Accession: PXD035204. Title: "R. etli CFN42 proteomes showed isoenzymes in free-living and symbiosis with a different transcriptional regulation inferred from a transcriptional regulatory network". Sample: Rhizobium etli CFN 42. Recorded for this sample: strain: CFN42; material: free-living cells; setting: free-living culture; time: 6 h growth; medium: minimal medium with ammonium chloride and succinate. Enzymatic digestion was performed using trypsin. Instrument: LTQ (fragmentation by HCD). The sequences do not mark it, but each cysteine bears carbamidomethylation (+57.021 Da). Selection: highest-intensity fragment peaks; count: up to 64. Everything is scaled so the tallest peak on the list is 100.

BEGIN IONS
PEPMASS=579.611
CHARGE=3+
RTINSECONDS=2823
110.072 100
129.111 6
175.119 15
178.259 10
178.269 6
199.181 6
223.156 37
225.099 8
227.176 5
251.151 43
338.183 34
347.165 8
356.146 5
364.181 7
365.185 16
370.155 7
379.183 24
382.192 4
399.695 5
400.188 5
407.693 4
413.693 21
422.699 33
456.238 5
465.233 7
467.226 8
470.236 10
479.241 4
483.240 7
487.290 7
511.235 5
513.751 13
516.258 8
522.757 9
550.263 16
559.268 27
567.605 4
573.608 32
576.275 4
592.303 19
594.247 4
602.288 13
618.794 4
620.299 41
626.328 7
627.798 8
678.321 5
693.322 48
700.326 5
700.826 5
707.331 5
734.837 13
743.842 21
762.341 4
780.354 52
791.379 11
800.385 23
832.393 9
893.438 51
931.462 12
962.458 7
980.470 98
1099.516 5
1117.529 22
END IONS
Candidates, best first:
  HLMTHHSLSPEEYR: very high, 99%
PTMs: none
Monoisotopic mass: 1735.8100 Da
Explained intensity: 88%
Bond coverage: 12 of 13
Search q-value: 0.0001
Species: Rhizobium etli
Measured neutral mass: 1735.811 Da
Order not shown by the fragments: P10-E11
Fragment matches: y1 (175.119); y2 (338.183); y3 (467.226); y5 (693.322); y5++ (347.165); y6 (780.354); y7 (893.438); y8 (980.470); y9 (1117.529); y9++ (559.268); y10++ (627.798); y11++ (678.321); y12++ (743.842); y13++ (800.385); b2 (251.151); b3 (382.192); b4 (483.240); b5 (620.299); b6++ (379.183); b7++ (422.699); b8++ (479.241); b9++ (522.757); b12++ (700.326); y6-H2O (762.341); y8-H2O (962.458); y9-H2O (1099.516); y9-H2O++ (550.263); y10-H2O++ (618.794); y12-H2O++ (734.837); y13-H2O++ (791.379); b3-H2O (364.181); b4-H2O (465.233); b5-H2O (602.288); b7-H2O++ (413.693); b8-H2O++ (470.236); b9-H2O++ (513.751); a2 (223.156); a5 (592.303); precursor-H2O+++ (573.608); int. HS (225.099); int. PEE (356.146); int. MTH (370.155); imm. H (110.072); b12++ 13C (700.826)